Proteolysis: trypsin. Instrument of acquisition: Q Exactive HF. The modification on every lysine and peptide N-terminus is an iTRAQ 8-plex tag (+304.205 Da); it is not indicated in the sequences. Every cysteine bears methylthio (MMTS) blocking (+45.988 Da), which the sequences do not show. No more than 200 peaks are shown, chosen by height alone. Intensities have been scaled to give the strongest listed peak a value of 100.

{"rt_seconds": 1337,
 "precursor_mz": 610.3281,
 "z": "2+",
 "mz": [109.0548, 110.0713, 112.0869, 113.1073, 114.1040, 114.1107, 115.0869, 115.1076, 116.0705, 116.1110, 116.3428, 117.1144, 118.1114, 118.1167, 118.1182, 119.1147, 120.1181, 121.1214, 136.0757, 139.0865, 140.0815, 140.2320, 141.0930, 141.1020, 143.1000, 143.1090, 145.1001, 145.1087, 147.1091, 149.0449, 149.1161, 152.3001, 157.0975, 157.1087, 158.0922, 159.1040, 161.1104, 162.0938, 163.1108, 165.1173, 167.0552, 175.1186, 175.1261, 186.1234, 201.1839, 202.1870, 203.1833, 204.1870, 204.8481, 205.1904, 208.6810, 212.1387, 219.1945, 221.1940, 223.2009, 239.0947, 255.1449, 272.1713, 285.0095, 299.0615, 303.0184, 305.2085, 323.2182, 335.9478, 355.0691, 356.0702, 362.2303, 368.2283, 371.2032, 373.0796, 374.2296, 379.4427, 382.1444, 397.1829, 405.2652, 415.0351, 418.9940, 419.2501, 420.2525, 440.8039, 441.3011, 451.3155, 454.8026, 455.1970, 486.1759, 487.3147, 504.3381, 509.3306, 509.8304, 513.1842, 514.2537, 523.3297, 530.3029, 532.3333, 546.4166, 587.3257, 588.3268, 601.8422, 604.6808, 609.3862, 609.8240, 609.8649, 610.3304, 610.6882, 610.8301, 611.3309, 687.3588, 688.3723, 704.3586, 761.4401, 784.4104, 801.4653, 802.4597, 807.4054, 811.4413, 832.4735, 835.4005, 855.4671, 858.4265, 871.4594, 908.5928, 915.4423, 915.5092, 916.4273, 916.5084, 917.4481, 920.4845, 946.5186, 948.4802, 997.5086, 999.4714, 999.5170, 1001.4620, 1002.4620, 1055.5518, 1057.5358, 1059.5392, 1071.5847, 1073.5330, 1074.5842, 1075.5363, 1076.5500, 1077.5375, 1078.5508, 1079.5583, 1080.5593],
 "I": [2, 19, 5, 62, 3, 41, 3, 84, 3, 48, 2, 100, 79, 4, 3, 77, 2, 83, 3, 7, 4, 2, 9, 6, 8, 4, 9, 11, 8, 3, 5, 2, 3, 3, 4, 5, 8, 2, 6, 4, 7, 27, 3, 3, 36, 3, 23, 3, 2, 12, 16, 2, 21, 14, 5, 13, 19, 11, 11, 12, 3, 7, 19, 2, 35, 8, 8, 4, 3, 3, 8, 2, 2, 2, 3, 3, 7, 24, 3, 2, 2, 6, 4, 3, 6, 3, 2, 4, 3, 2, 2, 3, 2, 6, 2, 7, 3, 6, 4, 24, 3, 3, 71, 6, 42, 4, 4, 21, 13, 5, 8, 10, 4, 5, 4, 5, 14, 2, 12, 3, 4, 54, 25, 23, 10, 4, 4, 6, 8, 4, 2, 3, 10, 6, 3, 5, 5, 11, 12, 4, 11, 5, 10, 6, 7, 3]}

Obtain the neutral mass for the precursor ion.
Mass (neutral) 1218.642 Da, computed as (m/z − 1.00728) × 2.

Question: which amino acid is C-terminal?
R (arginine).

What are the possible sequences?
  GGGGGGGMLPR: confident

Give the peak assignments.
immonium R-NH3: 112.0869
tag reporter: 113.1073
tag reporter: 114.1040
tag reporter: 114.1107
tag reporter: 115.1076
tag reporter: 116.1110
tag reporter: 117.1144
tag reporter: 118.1114
tag reporter: 118.1167
tag reporter: 118.1182
tag reporter: 119.1147
tag reporter: 120.1181
tag reporter: 121.1214
y1-H2O: 157.1087
y1-NH3: 158.0922
y1: 175.1186
y2-NH3: 255.1449
y2: 272.1713
b1: 362.2303
y3-NH3: 368.2283
b2: 419.2501
b2 isotope: 420.2525
prec++: 610.3304
prec++ isotope: 610.8301
prec++ 2nd isotope: 611.3309
y7: 687.3588
b7: 704.3586
a8: 807.4054
b8: 835.4005
y10: 858.4265
a9: 920.4845
b9: 948.4802

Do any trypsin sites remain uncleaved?
None were missed.

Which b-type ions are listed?
b1, b2, b7, b8 and b9.